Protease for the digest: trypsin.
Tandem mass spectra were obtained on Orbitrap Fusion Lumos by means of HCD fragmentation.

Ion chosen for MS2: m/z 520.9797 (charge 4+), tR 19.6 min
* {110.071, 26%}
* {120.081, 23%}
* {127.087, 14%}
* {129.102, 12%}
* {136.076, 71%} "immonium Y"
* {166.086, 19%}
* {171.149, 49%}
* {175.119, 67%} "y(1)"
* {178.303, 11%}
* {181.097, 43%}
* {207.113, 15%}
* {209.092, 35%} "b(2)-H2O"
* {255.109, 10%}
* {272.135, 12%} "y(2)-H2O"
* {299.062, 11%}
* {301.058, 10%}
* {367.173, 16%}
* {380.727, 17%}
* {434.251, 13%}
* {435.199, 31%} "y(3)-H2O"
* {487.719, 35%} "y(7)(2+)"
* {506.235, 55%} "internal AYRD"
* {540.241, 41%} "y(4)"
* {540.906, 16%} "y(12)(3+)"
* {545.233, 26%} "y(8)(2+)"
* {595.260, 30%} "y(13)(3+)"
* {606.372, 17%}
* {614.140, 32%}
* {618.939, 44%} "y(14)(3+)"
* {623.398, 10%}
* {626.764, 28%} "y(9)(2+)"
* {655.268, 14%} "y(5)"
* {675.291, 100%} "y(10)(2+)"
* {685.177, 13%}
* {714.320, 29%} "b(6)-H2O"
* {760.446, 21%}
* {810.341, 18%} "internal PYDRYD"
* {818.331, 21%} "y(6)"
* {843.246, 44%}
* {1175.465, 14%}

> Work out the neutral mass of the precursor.
The neutral mass is 2079.890 Da, from (m/z − 1.00728) × 4.

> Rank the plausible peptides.
EPAYRDPYDRYDSYDR, probability 99%